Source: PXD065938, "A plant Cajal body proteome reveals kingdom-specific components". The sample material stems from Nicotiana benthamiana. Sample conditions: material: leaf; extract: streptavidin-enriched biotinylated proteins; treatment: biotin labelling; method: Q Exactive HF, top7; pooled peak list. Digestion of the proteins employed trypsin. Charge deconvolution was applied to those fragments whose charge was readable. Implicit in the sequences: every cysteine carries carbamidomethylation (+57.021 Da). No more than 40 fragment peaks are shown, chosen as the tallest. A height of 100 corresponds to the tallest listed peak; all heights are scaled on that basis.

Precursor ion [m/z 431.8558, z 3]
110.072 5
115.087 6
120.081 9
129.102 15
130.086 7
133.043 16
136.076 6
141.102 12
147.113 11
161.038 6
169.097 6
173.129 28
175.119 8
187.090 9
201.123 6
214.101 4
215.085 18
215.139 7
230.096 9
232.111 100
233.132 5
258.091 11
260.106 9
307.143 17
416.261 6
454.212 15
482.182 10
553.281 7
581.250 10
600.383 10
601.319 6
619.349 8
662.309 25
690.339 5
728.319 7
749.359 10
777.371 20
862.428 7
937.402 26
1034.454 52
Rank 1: CVPCSHVFCK
ID confidence: 0.99
Theoretical neutral mass: 1292.5464 Da
Error: -0.7 ppm
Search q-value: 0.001
Order taken from the database: C1-V2
Peak annotations:
110.072 5 imm H
115.087 6 ?
120.081 9 imm F
129.102 15 y1-H2O+
130.086 7 y1-NH3+
133.043 16 a1+
136.076 6 ?
141.102 12 ?
147.113 11 y1+
161.038 6 ?
169.097 6 ?
173.129 28 ?
175.119 8 ?
187.090 9 ?
201.123 6 ?
214.101 4 ?
215.085 18 ?
215.139 7 ?
230.096 9 internal PC-CO
232.111 100 a2+
233.132 5 ?
258.091 11 internal PC
260.106 9 b2+
307.143 17 y2+
416.261 6 ?
454.212 15 y3+
482.182 10 internal PCSH
553.281 7 y4+
581.250 10 internal PCSHV
600.383 10 ?
601.319 6 ?
619.349 8 ?
662.309 25 ?
690.339 5 y5+
728.319 7 internal PCSHVF
749.359 10 ?
777.371 20 y6+
862.428 7 ?
937.402 26 y7+
1034.454 52 y8+